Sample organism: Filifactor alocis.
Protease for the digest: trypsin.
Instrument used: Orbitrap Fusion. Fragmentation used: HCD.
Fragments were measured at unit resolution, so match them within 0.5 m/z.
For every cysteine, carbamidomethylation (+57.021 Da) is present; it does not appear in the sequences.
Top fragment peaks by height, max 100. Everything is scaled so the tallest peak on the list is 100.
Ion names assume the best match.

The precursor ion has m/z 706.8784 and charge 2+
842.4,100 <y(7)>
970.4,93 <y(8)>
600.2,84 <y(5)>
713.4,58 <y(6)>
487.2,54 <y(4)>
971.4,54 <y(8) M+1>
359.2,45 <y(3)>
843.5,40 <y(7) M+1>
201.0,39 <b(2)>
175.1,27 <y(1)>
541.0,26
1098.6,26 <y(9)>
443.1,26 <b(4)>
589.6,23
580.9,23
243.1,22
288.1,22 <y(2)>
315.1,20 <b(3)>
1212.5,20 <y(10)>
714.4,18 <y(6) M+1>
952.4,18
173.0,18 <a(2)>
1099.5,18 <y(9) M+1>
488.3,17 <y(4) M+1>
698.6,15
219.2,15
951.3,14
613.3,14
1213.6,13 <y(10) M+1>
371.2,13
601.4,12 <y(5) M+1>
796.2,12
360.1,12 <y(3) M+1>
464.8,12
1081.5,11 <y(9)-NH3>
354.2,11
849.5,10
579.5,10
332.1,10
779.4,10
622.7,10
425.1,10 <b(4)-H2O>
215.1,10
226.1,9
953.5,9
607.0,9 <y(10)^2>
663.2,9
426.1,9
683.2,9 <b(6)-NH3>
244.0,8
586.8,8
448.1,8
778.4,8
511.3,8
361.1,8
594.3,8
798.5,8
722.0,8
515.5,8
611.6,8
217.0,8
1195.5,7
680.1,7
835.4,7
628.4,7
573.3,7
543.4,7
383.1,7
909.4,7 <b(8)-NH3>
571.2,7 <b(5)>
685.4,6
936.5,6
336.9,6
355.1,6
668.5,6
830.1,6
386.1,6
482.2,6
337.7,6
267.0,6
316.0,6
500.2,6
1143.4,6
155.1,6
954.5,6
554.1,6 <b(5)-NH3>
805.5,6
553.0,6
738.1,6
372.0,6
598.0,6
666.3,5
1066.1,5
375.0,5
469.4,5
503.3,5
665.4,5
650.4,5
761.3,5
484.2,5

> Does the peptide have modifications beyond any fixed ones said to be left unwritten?
No.

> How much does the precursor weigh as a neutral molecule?
Subtract 1.00728 from the m/z and multiply the result by 2: 1411.742 Da.

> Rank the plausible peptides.
AENQQELLQAIR
Confidence in the match: 0.99

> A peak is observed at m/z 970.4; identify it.
The ion observed at m/z 970.4 is y(8). It represents the last 8 residues (QELLQAIR), charge 1+.